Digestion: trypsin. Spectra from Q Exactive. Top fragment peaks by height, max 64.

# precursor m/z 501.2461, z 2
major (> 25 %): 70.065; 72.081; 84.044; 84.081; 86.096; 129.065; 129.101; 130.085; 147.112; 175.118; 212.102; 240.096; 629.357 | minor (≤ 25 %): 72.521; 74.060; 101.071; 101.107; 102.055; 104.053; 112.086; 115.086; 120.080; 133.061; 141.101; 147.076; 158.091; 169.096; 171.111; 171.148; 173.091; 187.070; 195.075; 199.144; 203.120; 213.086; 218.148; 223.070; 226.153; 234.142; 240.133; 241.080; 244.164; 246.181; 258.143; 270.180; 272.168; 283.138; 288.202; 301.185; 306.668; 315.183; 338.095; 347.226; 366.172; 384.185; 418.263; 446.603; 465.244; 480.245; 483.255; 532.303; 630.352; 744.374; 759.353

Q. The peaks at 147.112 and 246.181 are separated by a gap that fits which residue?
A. Difference 99.069, in line with valine (V) (residue mass 99.068).

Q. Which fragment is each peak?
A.
147.112,y1
246.181,y2
347.226,y3
418.263,y4
532.303,y5
629.357,y6
315.183,y6^2+
129.101,y1-H2O
130.085,y1-NH3
258.143,y5-NH3^2+
306.668,y6-NH3^2+
240.096,b2-H2O
241.080,b2-NH3
102.055,a1
283.138,int PNA
384.185,int PNAT
483.255,int PNATV
70.065,imm(P)
72.081,imm(V)
74.060,imm(T)
84.044,imm(E-H2O)
84.081,imm(K-NH3)
101.071,imm(Q)
101.107,imm(K)

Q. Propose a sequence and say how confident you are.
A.
1. EQDPNATVK (99%)

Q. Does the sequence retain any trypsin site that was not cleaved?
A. None.